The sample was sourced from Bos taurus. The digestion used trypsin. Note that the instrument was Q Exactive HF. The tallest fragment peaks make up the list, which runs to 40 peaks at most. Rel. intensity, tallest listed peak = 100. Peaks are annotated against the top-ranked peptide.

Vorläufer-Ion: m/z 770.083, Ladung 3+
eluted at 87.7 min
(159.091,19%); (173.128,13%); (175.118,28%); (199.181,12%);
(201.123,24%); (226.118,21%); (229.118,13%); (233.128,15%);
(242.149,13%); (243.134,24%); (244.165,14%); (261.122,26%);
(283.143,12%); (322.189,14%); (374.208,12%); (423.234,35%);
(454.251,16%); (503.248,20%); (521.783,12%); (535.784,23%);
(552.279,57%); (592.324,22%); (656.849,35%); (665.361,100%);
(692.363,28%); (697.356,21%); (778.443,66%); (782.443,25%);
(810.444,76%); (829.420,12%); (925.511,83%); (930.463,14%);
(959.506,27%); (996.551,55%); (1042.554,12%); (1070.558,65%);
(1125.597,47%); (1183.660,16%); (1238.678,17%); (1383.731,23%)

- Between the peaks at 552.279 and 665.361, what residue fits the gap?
  Observed difference: 113.082. Matching residue: leucine or isoleucine (L/I). Residue mass: 113.084.

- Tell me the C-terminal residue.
  Arginine [R].

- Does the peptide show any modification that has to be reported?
  No modification to report.

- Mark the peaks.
  a(2) at 173.128, y(1) at 175.118, b(2) at 201.123, internal-PQ at 226.118, internal-PY-CO at 233.128, internal-QL at 242.149, internal-LE at 243.134, internal-PY at 261.122, y(2) at 322.189, internal-LPY at 374.208, y(3) at 423.234, b(8)^2+ at 454.251, internal-PYLE at 503.248, b(9)^2+ at 535.784, y(4) at 552.279, b(10)^2+ at 592.324, b(11)^2+ at 656.849, y(5) at 665.361, b(12)^2+ at 692.363, b(6) at 697.356, y(6) at 778.443, b(7) at 810.444, y(7) at 925.511, y(8) at 996.551, b(9) at 1070.558, y(9) at 1125.597, b(10) at 1183.660, y(10) at 1238.678, b(12) at 1383.731

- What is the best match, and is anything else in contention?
  LSDRPQLPYLEAFILETFR (confidence 0.99)